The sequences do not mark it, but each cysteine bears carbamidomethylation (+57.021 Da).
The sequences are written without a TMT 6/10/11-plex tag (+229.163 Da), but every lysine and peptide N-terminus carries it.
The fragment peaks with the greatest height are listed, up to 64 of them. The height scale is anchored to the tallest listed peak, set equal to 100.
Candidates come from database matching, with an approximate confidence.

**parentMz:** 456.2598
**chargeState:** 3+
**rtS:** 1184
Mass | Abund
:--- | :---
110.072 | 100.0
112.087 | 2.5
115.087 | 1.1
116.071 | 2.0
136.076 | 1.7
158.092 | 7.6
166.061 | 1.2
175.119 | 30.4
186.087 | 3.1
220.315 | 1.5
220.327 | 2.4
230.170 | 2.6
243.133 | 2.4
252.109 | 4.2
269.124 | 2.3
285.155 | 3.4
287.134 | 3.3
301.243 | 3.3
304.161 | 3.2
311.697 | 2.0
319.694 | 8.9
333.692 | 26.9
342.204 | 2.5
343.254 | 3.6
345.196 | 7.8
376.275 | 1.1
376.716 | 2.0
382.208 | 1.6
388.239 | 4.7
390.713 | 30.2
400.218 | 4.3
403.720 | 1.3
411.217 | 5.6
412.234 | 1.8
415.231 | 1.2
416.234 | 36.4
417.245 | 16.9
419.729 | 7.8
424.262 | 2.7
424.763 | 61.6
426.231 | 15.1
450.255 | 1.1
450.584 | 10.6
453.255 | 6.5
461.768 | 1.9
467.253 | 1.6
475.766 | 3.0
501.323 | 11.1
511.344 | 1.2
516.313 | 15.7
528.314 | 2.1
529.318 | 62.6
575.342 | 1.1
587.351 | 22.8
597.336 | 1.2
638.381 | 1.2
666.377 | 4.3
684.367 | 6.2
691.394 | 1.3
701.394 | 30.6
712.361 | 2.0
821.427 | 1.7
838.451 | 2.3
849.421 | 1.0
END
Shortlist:
- DAIHNAVLER (prob. 0.99)
Theoretical neutral mass: 1365.7568 Da
Intensity explained: 80%
Backbone bonds with an ion: 9 of 9
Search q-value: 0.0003
Precursor neutral mass: 1365.758 Da
Order taken from the database: none
Peak annotations:
110.072	H immonium
529.318	b3
416.234	b2
701.394	y6
175.119	y1
390.713	b5^2
333.692	b4^2
587.351	y5
417.245	y3
516.313	y4
426.231	b6^2
501.323	a3
450.584	prec-NH3^3
345.196	b1
419.729	y7^2
158.092	y1-NH3
684.367	y6-NH3
411.217	y7-NH3^2
388.239	a2
666.377	b4
400.218	y3-NH3
252.109	internal HN
285.155	internal NAV
287.134	y2-NH3
304.161	y2
186.087	internal NA
475.766	b7^2
230.170	tag ion
112.087	R-NH3 immonium
342.204	internal VLE
243.133	internal LE
838.451	y7
821.427	y7-NH3
467.253	b7-NH3^2
638.381	a4
450.255	prec-H2O^3

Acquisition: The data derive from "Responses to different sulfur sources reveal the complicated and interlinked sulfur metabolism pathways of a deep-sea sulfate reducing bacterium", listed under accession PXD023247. Origin (species): Oceanidesulfovibrio marinus. Recorded for this sample: run type: fraction series; strain: CS1; material: cells. The proteins had been digested by trypsin. Peptides were fragmented with HCD and the spectra were recorded on Q Exactive Plus.